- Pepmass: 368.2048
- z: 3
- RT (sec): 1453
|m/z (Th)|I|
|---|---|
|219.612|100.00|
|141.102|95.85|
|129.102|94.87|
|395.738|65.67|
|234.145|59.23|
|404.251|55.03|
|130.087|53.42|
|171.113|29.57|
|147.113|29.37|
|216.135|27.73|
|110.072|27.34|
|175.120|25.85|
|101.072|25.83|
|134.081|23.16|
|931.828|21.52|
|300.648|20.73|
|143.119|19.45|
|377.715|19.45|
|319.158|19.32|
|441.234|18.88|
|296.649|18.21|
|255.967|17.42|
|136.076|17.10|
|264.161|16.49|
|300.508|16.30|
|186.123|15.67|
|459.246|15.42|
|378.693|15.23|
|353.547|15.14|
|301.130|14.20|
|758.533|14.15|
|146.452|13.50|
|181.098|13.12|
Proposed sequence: (cam)-KYHNVGLSK
Reliability: favoured, 70%
Runners-up: K(cam)YHNVGLSK - outside chance, 20%
Protein: Heterogeneous nuclear ribonucleoprotein D0 (HNRNPD, Q14103); Protein positions: 243-251; Neutral mass: 1101.593 Da
Peaks accounted for (top candidate): y1-H2O (129.102) | y2 (234.145) | y4 (404.251) | y1-NH3 (130.087) | y1 (147.113) | y2-H2O (216.135) | immonium H (110.072) | b4++ (300.648) | y7++ (377.715) | immonium Y (136.076) | b1 (186.123) | y8++ (459.246) | b6++ (378.693)

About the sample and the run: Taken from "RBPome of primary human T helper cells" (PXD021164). The sample derives from Homo sapiens. The sample: material: CD4+ T helper cells (TH0 culture); treatment: UV crosslinking; extract: oligo-dT RNA interactome capture eluate, RNase treated. The digestion used trypsin. Fragmentation was carried out by HCD, with Q Exactive HF as the instrument.